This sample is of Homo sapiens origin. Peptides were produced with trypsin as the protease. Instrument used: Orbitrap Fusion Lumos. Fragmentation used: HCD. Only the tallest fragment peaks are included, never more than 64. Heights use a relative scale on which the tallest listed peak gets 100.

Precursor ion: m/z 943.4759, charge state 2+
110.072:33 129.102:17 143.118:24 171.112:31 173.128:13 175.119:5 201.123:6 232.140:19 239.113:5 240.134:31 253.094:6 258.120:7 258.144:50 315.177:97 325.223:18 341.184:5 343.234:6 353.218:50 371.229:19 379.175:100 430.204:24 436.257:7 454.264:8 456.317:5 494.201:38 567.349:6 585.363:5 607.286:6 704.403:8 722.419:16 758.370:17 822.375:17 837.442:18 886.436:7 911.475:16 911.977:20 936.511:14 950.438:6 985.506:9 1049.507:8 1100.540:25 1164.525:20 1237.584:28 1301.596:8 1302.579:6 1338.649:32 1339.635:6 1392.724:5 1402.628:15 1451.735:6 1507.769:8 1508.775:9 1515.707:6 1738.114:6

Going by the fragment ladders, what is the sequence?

Precursor m/z 943.4759, charge 2+, neutral mass 1884.937 Da.

Stepping through the y ions from the C-terminus, beginning from water plus a proton (19.018):
y1 175.119: +156.101 = R
y2 232.140: +57.021 = G
y3 379.175: +147.035 = M(+15.99)
y4 494.201: +115.026 = a mass that would fit D
y5 607.286: +113.085 = L/I
y7 822.375: +215.089 = a gap that may be N + T, or Q + S (this step gives no order)
y8 950.438: +128.063 = Q
y9 1049.507: +99.069 = V
y10 1164.525: +115.018 = D
y11 1301.596: +137.071 = H
y12 1402.628: +101.032 = T
y13 1515.707: +113.079 = L/I
From: last y ion; to: whole peptide (MH+); difference: 370.24 = a stretch that the mass alone does not identify

b series read N-terminus first; origin at a proton (1.007):
b2 171.112: +170.105 = a gap that may be A + V, or G + L/I (this step gives no order)
b3 258.144: +87.032 = S
b4 371.229: +113.085 = L/I
b6 585.363: +214.134 = a gap that may be L/I + T (this step gives no order)
b7 722.419: +137.056 = H
b8 837.442: +115.023 = D
b9 936.511: +99.069 = V
b? 1507.769: +571.258 = a stretch that the mass alone does not identify
Subtract the last b ion from the whole peptide (MH+, less water): 360.16 = a stretch that the mass alone does not identify

These singly charged ions give only part of the sequence: <170.105>SLLTHDVQ<215.089>L<115.026>M[+15.9949]GR. Leu and Ile weigh the same, so both are written L.

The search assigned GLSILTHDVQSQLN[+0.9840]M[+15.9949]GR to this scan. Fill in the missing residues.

Gap 170.105 -> GL (170.106)
Gap 215.089 -> SQ (215.091)
Gap 115.026 -> N[+0.9840] (115.027)
Whole peptide: calculated 1884.936 Da, measured 1884.937.

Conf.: 0.99
Peaks accounted for: y3 379.175, y3-CH4SO 315.177, b4-H2O 353.218, b3 258.144, y4 494.201, H immonium 110.072, b2 171.112, b3-H2O 240.134, y11-CH4SO 1237.584, y4-CH4SO 430.204, a2 143.118, precursor-CH4SO^2+i 911.977, y10 1164.525, b4 371.229, y2 232.140, b8 837.442, y7 822.375, y13^2 758.370, precursor-CH4SO^2 911.475, b7 722.419, y12 1402.628, b9 936.511, int. LS-CO 173.128, b14+i 1508.775, y9-CH4SO 985.506, y9 1049.507, y11 1301.596, b14 1507.769, b7-H2O 704.403, y8-CH4SO 886.436, int. LS 201.123, a4 343.234, y8 950.438, y5 607.286, y13 1515.707, b6-H2O 567.349, int. HD 253.094, b13 1392.724, b6 585.363, int. TH 239.113, y1 175.119